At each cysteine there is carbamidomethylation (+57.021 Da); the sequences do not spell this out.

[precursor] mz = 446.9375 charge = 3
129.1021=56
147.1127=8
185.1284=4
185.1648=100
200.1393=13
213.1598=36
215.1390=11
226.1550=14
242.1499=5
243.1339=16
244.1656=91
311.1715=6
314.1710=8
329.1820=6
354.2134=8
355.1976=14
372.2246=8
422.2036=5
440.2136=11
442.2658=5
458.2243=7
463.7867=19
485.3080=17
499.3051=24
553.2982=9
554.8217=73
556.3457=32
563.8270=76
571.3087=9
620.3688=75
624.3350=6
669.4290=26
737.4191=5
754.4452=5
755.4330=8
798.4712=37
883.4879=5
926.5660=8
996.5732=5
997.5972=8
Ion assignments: 129.1021: y1-H2O+, 147.1127: y1+, 185.1284: int. LA, 185.1648: a2+, 200.1393: int. AK, 213.1598: b2+, 215.1390: int. LE-CO, 226.1550: y2-H2O+, 242.1499: int. LQ, 243.1339: int. LE, 244.1656: y2+, 311.1715: int. EAK-H2O, 314.1710: int. LEA, 329.1820: int. EAK, 354.2134: y3-H2O+, 355.1976: y3-NH3+, 372.2246: y3+, 442.2658: int. LEAK, 458.2243: int. EAKE, 463.7867: y8++, 485.3080: y4+, 499.3051: y9++, 554.8217: y10-H2O++, 556.3457: y5+, 563.8270: y10++, 620.3688: y11++, 669.4290: y6+, 798.4712: y7+, 926.5660: y8+, 997.5972: y9+
Top candidate: VLEAKELALQPK (prob. 0.99)
Calculated monoisotopic mass: 1337.7919 Da
Precursor error: -0.9 ppm
Explained intensity: 92%
Cleavages seen: 11 of 11
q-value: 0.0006
Protein's organism: Homo sapiens
Order not fixed by the main ion series: none

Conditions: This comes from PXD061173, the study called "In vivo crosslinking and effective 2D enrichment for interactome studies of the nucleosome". The sample derives from Homo sapiens. Protease for the digest: trypsin. Data were collected with HCD fragmentation on Orbitrap Eclipse.